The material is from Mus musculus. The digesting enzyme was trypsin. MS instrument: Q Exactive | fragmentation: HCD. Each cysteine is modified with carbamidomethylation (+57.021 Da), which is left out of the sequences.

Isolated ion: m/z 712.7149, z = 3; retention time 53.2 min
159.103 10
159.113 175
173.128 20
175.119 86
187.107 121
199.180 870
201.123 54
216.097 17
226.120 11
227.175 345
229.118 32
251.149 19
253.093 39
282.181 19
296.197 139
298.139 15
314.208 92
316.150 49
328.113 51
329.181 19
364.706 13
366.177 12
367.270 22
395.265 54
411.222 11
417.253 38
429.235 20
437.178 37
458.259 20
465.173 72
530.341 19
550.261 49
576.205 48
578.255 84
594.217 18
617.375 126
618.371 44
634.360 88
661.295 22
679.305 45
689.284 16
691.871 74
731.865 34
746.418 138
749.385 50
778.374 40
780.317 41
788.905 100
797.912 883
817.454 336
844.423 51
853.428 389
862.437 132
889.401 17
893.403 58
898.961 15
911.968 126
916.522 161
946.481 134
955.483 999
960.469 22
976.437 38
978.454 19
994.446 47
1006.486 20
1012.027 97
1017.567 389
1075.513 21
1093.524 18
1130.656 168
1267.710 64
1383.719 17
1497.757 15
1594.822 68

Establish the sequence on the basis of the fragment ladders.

Neutral precursor mass: 2135.123 Da, from m/z 712.7149 at charge 3+.

y series, read from the C-terminus, beginning at water plus a proton (19.018):
y1 175.119: +156.101 = R
y ion 417.253: +242.134 = a mass that would fit E + L/I, or K + N
y ion 530.341: +113.088 = L/I
y ion 617.375: +87.034 = S
y ion 746.418: +129.043 = E
y ion 817.454: +71.036 = A
y ion 916.522: +99.068 = V
y ion 1017.567: +101.045 = T
y ion 1130.656: +113.089 = L/I
y ion 1267.710: +137.054 = H
y ion 1497.757: +230.047 = tentatively D + D
y ion 1594.822: +97.065 = P
Last y ion to MH+: 541.31 = an open gap

Beginning at a proton (1.007), read the b ions from the N-terminus:
b2 227.175: +226.168 = tentatively L/I + L/I
b3 314.208: +87.033 = S
b ion 1006.486: +692.278 = an open gap

The complement of y 1594.822 lies 228.11 from b 314.208: a mass that would fit D + L/I, or E + V, or M + P

These steps get as far as [gap 226.168]S[gap 228.11]P[gap 230.047]HLTVAESL[gap 242.134]R, leaving the gaps open. Read L as L or I.

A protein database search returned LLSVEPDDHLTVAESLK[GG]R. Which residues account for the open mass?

The gap of 226.168 is LL, calculated 226.168.
The gap of 228.11 is VE, calculated 228.111.
The gap of 230.047 is DD, calculated 230.054.
The gap of 242.134 is K[GG], calculated 242.138.
Total: 2135.122 Da calculated, 2135.123 Da from the precursor.

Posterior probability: 0.99
Peak assignments:
159.11  int SV-CO
173.13  int LS-CO
175.12  y(1)
187.11  int SV
199.18  a(2)
201.12  int LS
227.18  b(2)
229.12  int VE
251.15  int HL
253.09  int DH
296.20  b(3)-H2O
298.14  int SVE-H2O
314.21  b(3)
316.15  int SVE
328.11  int PDD
364.71  y(5)-H2O^2
366.18  int DHL
395.27  b(4)-H2O
417.25  y(2)
429.24  int LSVE
465.17  int PDDH
530.34  y(3)
578.26  int PDDHL
617.38  y(4)
634.36  y(10)^2
679.31  int PDDHLT
691.87  y(11)^2
746.42  y(5)
749.39  y(12)^2
788.91  y(13)-H2O^2
797.91  y(13)^2
817.45  y(6)
853.43  y(14)-H2O^2
862.44  y(14)^2
911.97  y(15)^2
916.52  y(7)
946.48  y(16)-H2O^2
955.48  y(16)^2
1006.49  b(9)
1012.03  y(17)^2
1017.57  y(8)
1130.66  y(9)
1267.71  y(10)
1497.76  y(12)
1594.82  y(13)